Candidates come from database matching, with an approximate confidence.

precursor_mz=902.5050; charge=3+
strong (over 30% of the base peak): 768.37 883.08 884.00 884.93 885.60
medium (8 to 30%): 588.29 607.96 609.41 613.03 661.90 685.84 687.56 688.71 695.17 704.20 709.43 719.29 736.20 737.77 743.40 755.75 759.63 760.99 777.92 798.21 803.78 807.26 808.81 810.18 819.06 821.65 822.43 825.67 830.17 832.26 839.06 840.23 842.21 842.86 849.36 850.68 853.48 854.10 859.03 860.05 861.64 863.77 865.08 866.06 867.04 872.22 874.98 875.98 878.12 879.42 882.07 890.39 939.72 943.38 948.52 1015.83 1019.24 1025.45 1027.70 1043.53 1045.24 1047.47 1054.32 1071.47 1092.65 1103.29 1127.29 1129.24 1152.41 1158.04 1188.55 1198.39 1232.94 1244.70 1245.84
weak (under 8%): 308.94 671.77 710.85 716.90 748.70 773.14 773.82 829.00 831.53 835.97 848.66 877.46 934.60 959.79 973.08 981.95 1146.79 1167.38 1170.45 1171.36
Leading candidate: IVPRDDLDEAAQLVVQLSEIVALAK, near certain, 99%
Modifications: none; Formula: C120H205N31O39; Calculated monoisotopic mass: 2704.5011 Da; Cleavages seen: 8 of 24; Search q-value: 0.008; Observed mass: 2704.493 Da; Residues whose order the peaks leave open: I1-A11, Q12-V14, E19-I20, V21-L23, A24-K25
Assigned peaks:
* 743.40 = y7
* 830.17 = y8
* 943.38 = y9
* 1071.47 = y10
* 1170.45 = y11
* 755.75 = y14^2
* 768.37 = b14^2
* 882.07 = b16^2
* 981.95 = b18^2
* 1103.29 = b20^2
* 1244.70 = b23^2
* 973.08 = b18-H2O^2
* 1167.38 = a11
* 1152.41 = b21^2 or y11-H2O

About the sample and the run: The sample was obtained from Pieris rapae rapae. Recorded for this sample: health: wild-caught adult male. Peptides were generated by digestion with trypsin. The spectra come from Orbitrap Fusion Lumos, and fragmentation was by CID. Fragment m/z values are accurate only to about 0.5.